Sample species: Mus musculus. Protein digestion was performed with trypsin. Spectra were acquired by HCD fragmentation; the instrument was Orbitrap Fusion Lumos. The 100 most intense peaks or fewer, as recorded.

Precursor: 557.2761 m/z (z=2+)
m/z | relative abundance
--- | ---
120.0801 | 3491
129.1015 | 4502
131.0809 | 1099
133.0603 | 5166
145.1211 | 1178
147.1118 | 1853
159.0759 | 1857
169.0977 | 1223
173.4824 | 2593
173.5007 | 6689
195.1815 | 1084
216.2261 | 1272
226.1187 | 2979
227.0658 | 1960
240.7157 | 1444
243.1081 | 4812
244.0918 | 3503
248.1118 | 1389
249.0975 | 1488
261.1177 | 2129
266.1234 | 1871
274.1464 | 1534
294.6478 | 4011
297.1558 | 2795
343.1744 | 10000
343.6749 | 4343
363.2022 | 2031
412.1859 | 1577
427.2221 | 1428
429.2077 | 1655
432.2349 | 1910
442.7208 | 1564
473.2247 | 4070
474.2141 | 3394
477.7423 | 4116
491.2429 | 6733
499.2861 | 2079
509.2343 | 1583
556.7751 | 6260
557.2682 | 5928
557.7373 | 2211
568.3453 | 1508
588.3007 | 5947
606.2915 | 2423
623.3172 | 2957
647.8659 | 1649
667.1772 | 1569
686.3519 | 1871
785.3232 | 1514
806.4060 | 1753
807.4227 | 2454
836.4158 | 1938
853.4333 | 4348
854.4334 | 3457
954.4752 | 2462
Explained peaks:
y1	133.0603
int(PA)	169.0977
int(PQ)	226.1187
y2-H2O	243.1081
y2-NH3	244.0918
b2-H2O	248.1118
b2-NH3	249.0975
y2	261.1177
b2	266.1234
b5²⁺	294.6478
int(PAQ)	297.1558
b6²⁺	343.1744
b6²⁺ M+1	343.6749
int(PPPA)	363.2022
y4-NH3	412.1859
b8²⁺	427.2221
y4	429.2077
b4-H2O	473.2247
b4-NH3	474.2141
b4	491.2429
y5-NH3	509.2343
y6-NH3	606.2915
y6	623.3172
b8-NH3	836.4158
b8	853.4333
b8 M+1	854.4334
Likeliest peptide: QHPQPPPAQN (prob. 99%)
PTMs: none | Formula: C48H72N16O15 | Calculated monoisotopic mass: 1112.5363 Da | Cleavages seen: 6 of 9 | Protein match: Zyxin (Zyx, Q62523) | Residues: 321-330 | Species: Mus musculus | Order taken from the database: Q1-H2, P3-Q4, P7-A8